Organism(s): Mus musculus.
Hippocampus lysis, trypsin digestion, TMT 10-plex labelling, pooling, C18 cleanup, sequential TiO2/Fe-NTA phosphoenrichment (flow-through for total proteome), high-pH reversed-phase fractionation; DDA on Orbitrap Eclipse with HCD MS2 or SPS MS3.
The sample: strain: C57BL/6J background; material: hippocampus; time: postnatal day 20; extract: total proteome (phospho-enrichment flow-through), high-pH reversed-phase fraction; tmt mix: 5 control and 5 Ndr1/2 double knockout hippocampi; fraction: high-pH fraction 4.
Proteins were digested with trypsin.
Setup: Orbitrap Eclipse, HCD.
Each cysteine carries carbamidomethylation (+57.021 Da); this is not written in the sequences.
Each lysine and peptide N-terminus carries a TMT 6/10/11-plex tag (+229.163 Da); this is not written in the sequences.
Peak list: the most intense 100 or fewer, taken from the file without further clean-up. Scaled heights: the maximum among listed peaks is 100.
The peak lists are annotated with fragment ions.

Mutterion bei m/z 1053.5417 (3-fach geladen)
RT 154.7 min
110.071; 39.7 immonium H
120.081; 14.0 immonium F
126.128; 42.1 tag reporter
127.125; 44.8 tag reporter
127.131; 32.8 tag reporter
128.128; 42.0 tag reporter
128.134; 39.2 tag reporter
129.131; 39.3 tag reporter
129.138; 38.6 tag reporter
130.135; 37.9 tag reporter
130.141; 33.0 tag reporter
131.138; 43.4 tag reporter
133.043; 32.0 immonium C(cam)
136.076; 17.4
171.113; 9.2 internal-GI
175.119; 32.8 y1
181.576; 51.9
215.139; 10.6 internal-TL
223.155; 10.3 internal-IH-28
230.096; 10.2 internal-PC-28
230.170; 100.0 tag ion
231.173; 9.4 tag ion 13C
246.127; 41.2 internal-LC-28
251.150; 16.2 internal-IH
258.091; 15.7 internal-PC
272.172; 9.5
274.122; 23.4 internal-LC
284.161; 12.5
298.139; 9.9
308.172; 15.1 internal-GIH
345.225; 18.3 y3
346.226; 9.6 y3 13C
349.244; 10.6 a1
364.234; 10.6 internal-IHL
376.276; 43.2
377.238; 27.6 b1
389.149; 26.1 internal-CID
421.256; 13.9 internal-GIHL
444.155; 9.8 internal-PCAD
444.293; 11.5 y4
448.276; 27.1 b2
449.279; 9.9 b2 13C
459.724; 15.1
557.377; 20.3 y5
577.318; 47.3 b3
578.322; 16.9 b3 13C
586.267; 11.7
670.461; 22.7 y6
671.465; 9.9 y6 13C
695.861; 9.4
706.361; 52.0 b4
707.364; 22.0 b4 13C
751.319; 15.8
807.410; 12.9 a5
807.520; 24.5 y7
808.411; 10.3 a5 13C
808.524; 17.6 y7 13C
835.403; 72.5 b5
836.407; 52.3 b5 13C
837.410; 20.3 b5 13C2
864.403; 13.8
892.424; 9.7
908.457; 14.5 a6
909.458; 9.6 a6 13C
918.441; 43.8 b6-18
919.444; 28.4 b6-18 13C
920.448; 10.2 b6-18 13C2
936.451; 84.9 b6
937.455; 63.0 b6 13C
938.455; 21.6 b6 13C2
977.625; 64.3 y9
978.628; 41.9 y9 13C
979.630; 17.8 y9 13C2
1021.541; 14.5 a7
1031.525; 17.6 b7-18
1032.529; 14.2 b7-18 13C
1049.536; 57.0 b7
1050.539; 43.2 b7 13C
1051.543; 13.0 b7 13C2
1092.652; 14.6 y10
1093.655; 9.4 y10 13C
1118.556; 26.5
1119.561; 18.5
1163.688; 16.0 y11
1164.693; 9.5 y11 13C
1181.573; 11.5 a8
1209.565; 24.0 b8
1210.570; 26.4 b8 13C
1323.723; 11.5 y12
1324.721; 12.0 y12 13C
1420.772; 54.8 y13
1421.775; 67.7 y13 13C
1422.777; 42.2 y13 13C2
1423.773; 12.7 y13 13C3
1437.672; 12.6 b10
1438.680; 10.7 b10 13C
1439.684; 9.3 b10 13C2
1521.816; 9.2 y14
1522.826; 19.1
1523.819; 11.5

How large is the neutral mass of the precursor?
The m/z less the proton mass (1.00728), all multiplied by 3, is 3157.603 Da.

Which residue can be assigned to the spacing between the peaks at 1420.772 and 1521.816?
The distance between the peaks is 101.044, which fits the residue mass of threonine (T), 101.048.

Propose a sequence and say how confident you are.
{"FAEEETLCIDSITPCADGIHLLVGLR": "very high"}

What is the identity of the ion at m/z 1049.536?
The m/z 1049.536 peak is b7, meaning the first 7 residues (FAEEETL), charge 1+.

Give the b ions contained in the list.
b1, b2, b3, b4, b5, b6, b7, b8 and b10.

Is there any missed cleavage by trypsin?
Missed sites: 0.

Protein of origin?
Dual E2 ubiquitin-conjugating enzyme/E3 ubiquitin-protein ligase BIRC6 (Birc6, O88738), residues 728 to 753.